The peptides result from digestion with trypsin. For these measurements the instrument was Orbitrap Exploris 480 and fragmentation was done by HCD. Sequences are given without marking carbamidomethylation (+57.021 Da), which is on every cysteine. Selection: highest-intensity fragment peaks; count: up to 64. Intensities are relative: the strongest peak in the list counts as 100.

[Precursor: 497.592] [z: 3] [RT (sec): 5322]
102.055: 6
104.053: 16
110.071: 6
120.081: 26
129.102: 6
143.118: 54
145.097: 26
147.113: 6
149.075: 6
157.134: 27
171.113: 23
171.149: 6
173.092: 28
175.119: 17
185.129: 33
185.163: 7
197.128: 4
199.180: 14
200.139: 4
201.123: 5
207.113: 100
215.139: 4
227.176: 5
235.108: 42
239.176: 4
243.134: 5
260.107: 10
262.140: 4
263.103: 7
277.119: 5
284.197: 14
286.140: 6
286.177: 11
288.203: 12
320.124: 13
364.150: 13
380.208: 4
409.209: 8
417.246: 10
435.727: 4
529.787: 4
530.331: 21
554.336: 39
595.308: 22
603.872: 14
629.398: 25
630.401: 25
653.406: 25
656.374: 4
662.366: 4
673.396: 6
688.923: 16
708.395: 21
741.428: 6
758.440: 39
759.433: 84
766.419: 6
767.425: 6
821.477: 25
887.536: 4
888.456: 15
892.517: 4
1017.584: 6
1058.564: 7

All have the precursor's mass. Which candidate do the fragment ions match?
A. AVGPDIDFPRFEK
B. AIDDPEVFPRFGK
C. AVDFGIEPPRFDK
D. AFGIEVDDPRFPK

The answer is C. Ion types: b and y; matched: 2 for A, 2 for B, 10 for C and 2 for D.

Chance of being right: 99%
Peak labels:
| m/z | ion |
|---|---|
| 147.113 | y_1 |
| 262.140 | y_2 |
| 409.209 | y_3 |
| 662.366 | y_5 |
| 380.208 | y_6++ |
| 888.456 | y_7 |
| 1058.564 | y_9 |
| 529.787 | y_9++ |
| 171.113 | b_2 |
| 286.140 | b_3 |
| 129.102 | y_1-H2O |
| 435.727 | y_7-H2O++ |
| 143.118 | a_2 |
| 102.055 | immonium E |
| 120.081 | immonium F |
Further peaks fit a co-eluting peptide: TALISVFDK (2+), giving b_2 173.092, b_3 286.177, y_5 595.308, y_6 708.395, y_7 821.477, y_8 892.517